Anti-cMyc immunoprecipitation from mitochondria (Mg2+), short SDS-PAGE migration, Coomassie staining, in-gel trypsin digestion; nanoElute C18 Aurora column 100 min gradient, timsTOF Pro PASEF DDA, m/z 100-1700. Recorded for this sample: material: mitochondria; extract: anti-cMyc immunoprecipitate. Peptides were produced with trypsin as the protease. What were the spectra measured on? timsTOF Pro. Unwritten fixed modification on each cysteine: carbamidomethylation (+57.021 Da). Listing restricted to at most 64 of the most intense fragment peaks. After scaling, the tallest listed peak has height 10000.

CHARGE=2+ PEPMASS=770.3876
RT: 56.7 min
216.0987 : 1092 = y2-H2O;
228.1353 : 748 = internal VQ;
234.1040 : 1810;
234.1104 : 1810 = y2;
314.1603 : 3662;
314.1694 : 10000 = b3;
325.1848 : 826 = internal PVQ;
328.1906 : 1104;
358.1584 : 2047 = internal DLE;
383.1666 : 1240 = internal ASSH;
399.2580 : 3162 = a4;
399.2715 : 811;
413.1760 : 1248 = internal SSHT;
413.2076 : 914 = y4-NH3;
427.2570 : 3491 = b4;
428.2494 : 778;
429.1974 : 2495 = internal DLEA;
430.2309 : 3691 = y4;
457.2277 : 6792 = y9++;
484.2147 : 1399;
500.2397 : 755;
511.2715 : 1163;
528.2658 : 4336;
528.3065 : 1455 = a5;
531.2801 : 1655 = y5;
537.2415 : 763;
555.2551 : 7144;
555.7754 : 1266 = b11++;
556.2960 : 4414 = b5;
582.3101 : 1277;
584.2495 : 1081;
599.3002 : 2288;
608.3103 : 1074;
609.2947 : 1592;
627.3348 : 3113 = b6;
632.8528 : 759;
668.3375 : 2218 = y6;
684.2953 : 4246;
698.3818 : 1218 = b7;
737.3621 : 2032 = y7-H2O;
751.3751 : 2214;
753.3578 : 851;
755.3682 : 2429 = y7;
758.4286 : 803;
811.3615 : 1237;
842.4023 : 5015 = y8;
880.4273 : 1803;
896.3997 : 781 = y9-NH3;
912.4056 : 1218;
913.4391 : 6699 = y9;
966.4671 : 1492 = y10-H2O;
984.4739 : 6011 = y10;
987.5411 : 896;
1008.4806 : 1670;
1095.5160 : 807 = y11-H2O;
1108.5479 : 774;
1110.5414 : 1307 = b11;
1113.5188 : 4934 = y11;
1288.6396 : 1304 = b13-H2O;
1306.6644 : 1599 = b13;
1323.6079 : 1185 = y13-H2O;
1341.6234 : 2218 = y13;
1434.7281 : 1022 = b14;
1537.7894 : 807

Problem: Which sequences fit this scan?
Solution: VVDLEAASSHTPVQS (prob. 0.99)

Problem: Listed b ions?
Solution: b3, b4, b5, b6, b7, b11, b13 and b14.

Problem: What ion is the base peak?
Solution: Identity of m/z 314.1694: b3 - the first 3 residues (VVD), charge 1+.